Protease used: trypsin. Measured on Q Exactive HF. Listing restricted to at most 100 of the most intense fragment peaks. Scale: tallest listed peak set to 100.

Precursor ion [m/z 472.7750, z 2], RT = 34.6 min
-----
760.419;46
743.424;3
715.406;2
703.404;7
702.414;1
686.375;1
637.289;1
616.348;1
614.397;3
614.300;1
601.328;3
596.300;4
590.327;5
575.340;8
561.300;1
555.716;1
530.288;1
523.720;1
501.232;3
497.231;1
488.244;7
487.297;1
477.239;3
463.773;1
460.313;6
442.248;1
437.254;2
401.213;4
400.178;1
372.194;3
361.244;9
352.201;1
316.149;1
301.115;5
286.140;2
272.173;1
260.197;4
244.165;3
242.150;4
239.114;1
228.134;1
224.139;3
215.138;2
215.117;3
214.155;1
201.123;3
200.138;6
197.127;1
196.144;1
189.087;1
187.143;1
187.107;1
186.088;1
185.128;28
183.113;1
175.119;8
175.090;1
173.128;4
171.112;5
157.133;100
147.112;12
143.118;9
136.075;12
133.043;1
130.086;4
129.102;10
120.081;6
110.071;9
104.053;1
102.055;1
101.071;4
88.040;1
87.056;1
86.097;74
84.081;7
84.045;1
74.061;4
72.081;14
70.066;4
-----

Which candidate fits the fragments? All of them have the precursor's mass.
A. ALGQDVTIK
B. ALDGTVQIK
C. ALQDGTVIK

Select A (ALGQDVTIK). The number of matched b and y ions is 11 for A, 6 for B and 6 for C.

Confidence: 99%
Peak labels: a_2 (157.133); imm(L/I) (86.097); y_7 (760.419); b_2 (185.128); imm(V) (72.081); y_1 (147.112); y_1-H2O (129.102); y_3 (361.244); internal LG-CO (143.118); y_5 (575.340); y_6 (703.404); imm(K-NH3) (84.081); y_4 (460.313); internal LG (171.112); internal GQD (301.115); y_1-NH3 (130.086); y_2 (260.197); b_3 (242.150); internal VT-CO (173.128); imm(Q) (101.071); imm(T) (74.061); internal VT (201.123); b_3-H2O (224.139); y_8^2 (437.254); internal TI (215.138); internal GQ (186.088); y_6-NH3 (686.375); prec-H2O^2 (463.773); y_6^2 (352.201); imm(Q-NH3) (84.045); a_3 (214.155); internal VT-H2O (183.113); imm(D) (88.040); internal DVT (316.149); internal TI-CO (187.143); internal TI-H2O (197.127)